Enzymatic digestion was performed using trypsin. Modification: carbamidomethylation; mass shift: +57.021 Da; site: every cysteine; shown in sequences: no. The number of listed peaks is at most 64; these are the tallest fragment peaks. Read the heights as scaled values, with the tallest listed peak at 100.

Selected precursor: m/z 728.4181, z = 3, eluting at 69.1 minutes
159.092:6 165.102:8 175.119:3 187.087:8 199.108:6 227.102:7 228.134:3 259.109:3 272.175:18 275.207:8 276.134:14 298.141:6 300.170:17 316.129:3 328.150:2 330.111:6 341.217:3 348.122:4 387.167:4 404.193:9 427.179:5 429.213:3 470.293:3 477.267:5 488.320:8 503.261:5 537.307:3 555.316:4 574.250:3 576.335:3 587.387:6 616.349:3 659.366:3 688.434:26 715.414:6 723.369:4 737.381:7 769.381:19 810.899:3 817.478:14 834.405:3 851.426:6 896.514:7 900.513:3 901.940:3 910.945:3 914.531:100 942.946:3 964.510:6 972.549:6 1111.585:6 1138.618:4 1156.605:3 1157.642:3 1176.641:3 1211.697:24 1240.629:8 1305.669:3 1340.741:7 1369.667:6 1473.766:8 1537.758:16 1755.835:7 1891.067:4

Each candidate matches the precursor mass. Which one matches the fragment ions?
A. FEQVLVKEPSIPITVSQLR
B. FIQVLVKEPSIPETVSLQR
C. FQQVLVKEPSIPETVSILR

FQQVLVKEPSIPETVSILR (C).

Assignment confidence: almost certain, 99%
Peaks accounted for:
m/z 175.119: y(1)
m/z 488.320: y(4)
m/z 587.387: y(5)
m/z 688.434: y(6)
m/z 817.478: y(7)
m/z 914.531: y(8)
m/z 1211.697: y(11)
m/z 1340.741: y(12)
m/z 276.134: b(2)
m/z 404.193: b(3)
m/z 503.261: b(4)
m/z 616.349: b(5)
m/z 715.414: b(6)
m/z 972.549: b(8)
m/z 896.514: y(8)-H2O
m/z 259.109: b(2)-NH3
m/z 387.167: b(3)-NH3
m/z 1138.618: b(10)-H2O
m/z 199.108: int(EP-CO)
m/z 227.102: int(EP)
m/z 228.134: int(QV)
m/z 328.150: int(PET)
m/z 341.217: int(QVL)
Likely co-fragmented peptide: LWEAM[Oxidation]PAEEFIQM[Oxidation]VSDKK (3+, m/z 728.68): y(2) 275.207, b(2) 300.170, b(3) 429.213, y(4) 477.267, y(5) 576.335, y(6) 723.369, y(7) 851.426, y(8) 964.510, y(9) 1111.585, y(10) 1240.629, y(11) 1369.667, y(13) 1537.758, y(15) 1755.835